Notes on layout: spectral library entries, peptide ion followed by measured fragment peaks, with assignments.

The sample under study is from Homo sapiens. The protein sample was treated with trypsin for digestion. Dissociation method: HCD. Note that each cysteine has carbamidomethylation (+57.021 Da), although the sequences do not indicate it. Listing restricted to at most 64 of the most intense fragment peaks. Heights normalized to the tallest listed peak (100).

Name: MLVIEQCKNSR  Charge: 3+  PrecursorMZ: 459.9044
129.102 ... 65
147.113 ... 26
172.115 ... 40
173.128 ... 57
175.119 ... 24 y1
185.165 ... 60 internal-LV-CO
201.123 ... 16
213.159 ... 29 internal-LV
215.139 ... 12
217.137 ... 100 a2
244.165 ... 15
245.132 ... 24 b2
319.112 ... 9
362.204 ... 5
376.193 ... 12 y3
387.687 ... 10 y6-H2O^2+
388.179 ... 12 y6-NH3^2+
396.691 ... 7 y6^2+
452.208 ... 29 y7-H2O^2+
456.256 ... 16
457.259 ... 16
504.288 ... 14 y4
517.755 ... 47 y8^2+
562.275 ... 15
567.289 ... 30 y9^2+
623.831 ... 11 y10^2+
640.334 ... 7
664.318 ... 29 y5
692.337 ... 10
703.430 ... 5
718.365 ... 45
775.350 ... 7 y6-NH3
792.377 ... 36 y6
805.424 ... 2
806.391 ... 2
830.409 ... 1
832.454 ... 1
835.394 ... 1
886.383 ... 2
903.408 ... 7 y7-H2O
904.394 ... 7 y7-NH3
921.419 ... 62 y7
931.406 ... 2
931.521 ... 2
1017.477 ... 2 y8-NH3
1020.471 ... 4
1034.505 ... 22 y8
1044.489 ... 2
1094.584 ... 2
1133.559 ... 2
1173.265 ... 2
Match confidence: 0.99

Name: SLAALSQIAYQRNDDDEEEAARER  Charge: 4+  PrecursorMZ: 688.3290
129.102 ... 21
141.102 ... 11
169.097 ... 12
173.128 ... 100 a2
175.119 ... 13 y1
183.149 ... 13
201.123 ... 44 b2
211.144 ... 11
216.098 ... 6 internal-SQ
226.118 ... 6
261.156 ... 6
272.160 ... 27 b3
301.672 ... 6 y5^2+
324.228 ... 3
325.187 ... 4 b4-H2O
343.197 ... 12 b4
366.194 ... 5 y6^2+
395.265 ... 3
430.714 ... 4 y7^2+
456.282 ... 1 b5
486.233 ... 1 y8-H2O^2+
495.236 ... 15 y8^2+
503.284 ... 2
552.749 ... 13 y9^2+
585.785 ... 3
594.298 ... 25
656.622 ... 8
693.981 ... 9 y17^3+
736.668 ... 13 y18^3+
765.678 ... 58 y19^3+
803.373 ... 43 y20^3+
827.387 ... 50
850.732 ... 75 y22^3+
947.941 ... 14
962.483 ... 5
975.414 ... 8 y16-NH3^2+
983.927 ... 5 y16^2+
1031.957 ... 5 y17-NH3^2+
1040.469 ... 3 y17^2+
1052.542 ... 3
1096.490 ... 2
1104.496 ... 3 y9
1139.504 ... 5 y19-NH3^2+
1148.016 ... 3 y19^2+
1187.591 ... 2
1219.516 ... 1 y10
1278.591 ... 2
1306.567 ... 2
1331.677 ... 2
1446.697 ... 1
1561.738 ... 2
Match confidence: 0.99

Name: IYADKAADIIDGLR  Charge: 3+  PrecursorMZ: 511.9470
120.081 ... 51
129.102 ... 12
131.081 ... 15
133.043 ... 12
136.076 ... 9 Imm-Y
175.119 ... 12 y1
233.165 ... 64
246.127 ... 11
249.159 ... 5 a2
261.159 ... 11
274.122 ... 6
288.203 ... 38 y2
330.181 ... 3 b3-H2O
345.224 ... 6 y3
373.187 ... 1
382.192 ... 4
386.203 ... 2
388.725 ... 2
421.190 ... 7
460.251 ... 5 y4
476.180 ... 3
490.262 ... 19
493.790 ... 9
549.311 ... 2
558.311 ... 19
573.336 ... 3 y5
603.345 ... 23
631.846 ... 40
641.373 ... 3
688.387 ... 27
710.872 ... 2 y13^2+
723.905 ... 4
745.366 ... 2
746.348 ... 4
756.398 ... 3
763.375 ... 100
801.443 ... 3 y7
848.414 ... 2 b8
869.480 ... 2
872.483 ... 6 y8
876.458 ... 6
926.505 ... 5
943.519 ... 6 y9
969.546 ... 1
1037.572 ... 3
1038.574 ... 4
1088.572 ... 1
1098.592 ... 1
Match confidence: 0.99